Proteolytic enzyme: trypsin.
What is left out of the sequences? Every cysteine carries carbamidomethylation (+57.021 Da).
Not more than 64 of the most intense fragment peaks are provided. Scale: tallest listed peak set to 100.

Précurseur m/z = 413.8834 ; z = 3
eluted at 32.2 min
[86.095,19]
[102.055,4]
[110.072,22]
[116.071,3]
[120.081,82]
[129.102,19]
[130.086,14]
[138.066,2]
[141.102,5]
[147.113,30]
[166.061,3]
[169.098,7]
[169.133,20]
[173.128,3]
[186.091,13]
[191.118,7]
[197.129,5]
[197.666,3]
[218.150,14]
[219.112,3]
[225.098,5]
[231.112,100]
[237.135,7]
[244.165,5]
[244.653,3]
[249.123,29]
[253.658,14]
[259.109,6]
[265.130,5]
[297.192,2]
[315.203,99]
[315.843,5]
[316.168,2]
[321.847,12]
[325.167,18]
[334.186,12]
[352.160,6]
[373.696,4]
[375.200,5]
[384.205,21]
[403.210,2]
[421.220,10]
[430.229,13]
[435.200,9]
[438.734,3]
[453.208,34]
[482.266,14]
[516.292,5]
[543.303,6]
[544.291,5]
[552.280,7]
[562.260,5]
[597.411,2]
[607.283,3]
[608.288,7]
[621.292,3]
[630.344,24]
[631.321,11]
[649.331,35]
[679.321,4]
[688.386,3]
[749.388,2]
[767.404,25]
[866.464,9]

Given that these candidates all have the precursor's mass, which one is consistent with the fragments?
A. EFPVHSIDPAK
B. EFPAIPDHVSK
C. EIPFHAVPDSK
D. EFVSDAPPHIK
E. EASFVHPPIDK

A: EFPVHSIDPAK. Matches (b and y ions) = 9 for A, 3 for B, 1 for C, 2 for D and 1 for E.

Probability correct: 99%
Ion assignments: 147.113 y1+ | 218.150 y2+ | 315.203 y3+ | 430.229 y4+ | 630.344 y6+ | 767.404 y7+ | 384.205 y7++ | 866.464 y8+ | 482.266 y9++ | 321.847 y9+++ | 129.102 y1-H2O+ | 130.086 y1-NH3+ | 297.192 y3-H2O+ | 749.388 y7-H2O+ | 375.200 y7-H2O++ | 259.109 b2-H2O+ | 679.321 b6-H2O+ | 102.055 a1+ | 249.123 a2+ | 141.102 int(PA-CO) | 169.098 int(PA) | 169.133 int(PV-CO) | 197.129 int(PV) | 225.098 int(HS) | 237.135 int(VH) | 334.186 int(PVH) | 421.220 int(PVHS) | 453.208 int(HSID) | 649.331 int(PVHSID) | 86.095 imm L/I | 110.072 imm H | 120.081 imm F